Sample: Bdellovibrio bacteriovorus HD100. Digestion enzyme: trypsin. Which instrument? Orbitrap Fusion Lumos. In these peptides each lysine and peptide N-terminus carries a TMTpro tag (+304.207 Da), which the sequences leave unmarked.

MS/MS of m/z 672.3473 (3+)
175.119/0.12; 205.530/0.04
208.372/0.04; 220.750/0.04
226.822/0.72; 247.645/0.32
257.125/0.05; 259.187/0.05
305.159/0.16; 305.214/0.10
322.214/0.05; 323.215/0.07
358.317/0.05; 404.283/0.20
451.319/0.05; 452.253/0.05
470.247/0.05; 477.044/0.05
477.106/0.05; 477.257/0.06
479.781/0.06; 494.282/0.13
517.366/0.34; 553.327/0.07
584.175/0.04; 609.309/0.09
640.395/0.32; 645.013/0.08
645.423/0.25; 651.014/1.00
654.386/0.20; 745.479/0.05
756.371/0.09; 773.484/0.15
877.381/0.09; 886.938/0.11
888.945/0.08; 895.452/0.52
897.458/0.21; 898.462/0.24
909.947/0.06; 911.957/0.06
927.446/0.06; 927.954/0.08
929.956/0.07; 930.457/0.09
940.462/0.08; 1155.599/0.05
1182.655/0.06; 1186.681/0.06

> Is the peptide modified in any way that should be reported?
Yes, the peptide has oxidation on M9.

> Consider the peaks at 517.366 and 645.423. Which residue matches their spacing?
They sit 128.057 apart, and that matches glutamine (Q) (residue mass 128.059).

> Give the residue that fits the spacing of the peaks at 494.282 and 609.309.
The distance between the peaks is 115.027, which fits the residue mass of aspartate (D), 115.027.

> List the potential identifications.
VIQQQGVSM[Oxidation]DDYRR 99%

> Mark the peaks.
175.12 (y1) | 247.65 (y3(2+)) | 305.16 (y4(2+)) | 305.21 (intact tag) | 404.28 (b1) | 477.26 (y3-NH3) | 494.28 (y3) | 517.37 (b2) | 609.31 (y4) | 645.42 (b3) | 651.01 (prec-CH4SO(3+)) | 773.48 (b4) | 911.96 (b13-H2O(2+))

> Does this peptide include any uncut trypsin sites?
No cut occurred after R13, so the count is 1.

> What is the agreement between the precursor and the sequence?
The mass error is -1.3 ppm, as the calculated m/z is 672.3482.

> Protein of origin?
Survival protein SurA (surA, Q6MRQ7), residues 109 to 122.

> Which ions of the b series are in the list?
b1, b2, b3 and b4.